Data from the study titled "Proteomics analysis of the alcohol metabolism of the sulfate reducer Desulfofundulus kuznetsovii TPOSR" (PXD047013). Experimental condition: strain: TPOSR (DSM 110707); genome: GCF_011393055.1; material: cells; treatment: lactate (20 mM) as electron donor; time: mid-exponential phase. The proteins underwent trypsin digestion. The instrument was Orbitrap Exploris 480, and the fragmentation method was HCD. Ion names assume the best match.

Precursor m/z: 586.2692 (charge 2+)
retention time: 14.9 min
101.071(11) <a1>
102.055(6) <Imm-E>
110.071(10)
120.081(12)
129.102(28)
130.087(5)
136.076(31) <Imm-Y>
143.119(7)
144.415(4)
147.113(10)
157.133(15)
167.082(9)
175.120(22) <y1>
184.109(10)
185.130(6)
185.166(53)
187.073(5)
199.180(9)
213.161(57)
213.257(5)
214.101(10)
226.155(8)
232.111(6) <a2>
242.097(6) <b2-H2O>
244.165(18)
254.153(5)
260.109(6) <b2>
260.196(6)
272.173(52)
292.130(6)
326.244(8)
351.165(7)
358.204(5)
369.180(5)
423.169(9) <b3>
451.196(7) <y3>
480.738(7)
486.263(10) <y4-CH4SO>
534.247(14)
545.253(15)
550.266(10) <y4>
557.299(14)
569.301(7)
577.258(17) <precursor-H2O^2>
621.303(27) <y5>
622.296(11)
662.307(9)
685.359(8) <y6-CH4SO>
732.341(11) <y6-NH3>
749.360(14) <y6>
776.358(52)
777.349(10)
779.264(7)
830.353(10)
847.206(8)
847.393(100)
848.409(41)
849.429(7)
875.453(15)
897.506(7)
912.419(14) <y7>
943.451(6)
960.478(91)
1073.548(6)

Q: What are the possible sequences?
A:
1. QMYQAVM[Oxidation]ER | 99%